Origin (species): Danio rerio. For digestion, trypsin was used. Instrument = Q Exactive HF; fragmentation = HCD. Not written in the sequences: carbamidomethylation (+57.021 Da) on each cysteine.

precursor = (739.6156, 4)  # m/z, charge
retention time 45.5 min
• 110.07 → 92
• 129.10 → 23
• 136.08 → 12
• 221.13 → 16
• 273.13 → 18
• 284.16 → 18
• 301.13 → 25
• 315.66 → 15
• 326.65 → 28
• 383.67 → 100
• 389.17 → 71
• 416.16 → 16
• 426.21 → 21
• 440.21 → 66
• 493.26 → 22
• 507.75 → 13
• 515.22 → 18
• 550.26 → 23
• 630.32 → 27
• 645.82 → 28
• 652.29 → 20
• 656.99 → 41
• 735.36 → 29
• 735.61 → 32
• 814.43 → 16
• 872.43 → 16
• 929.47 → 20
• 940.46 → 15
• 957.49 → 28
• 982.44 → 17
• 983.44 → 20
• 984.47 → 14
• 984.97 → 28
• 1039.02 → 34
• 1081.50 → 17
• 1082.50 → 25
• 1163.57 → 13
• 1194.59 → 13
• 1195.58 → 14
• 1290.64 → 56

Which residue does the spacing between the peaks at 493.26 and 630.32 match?
Observed difference: 137.06. Matching residue: histidine (H). Residue mass: 137.06.

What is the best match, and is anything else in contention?
HYDVHNLYGLSHTKPTYDALHSTTGK
Match probability: 0.99
Close rivals: none

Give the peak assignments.
110.07	Imm-H
129.10	y1-H2O+
136.08	Imm-Y
273.13	a2+
301.13	b2+
315.66	y6++
326.65	b5++
383.67	b6++
416.16	b3+
440.21	b7++
493.26	y5+
515.22	b4+
550.26	b9++
630.32	y6+
645.82	y12++
652.29	b5+
735.36	p-NH3++++
735.61	p-NH3++++ isotope
872.43	y16++
929.47	y9+
957.49	y18++
1039.02	y19++
1163.57	b20++
1290.64	y12+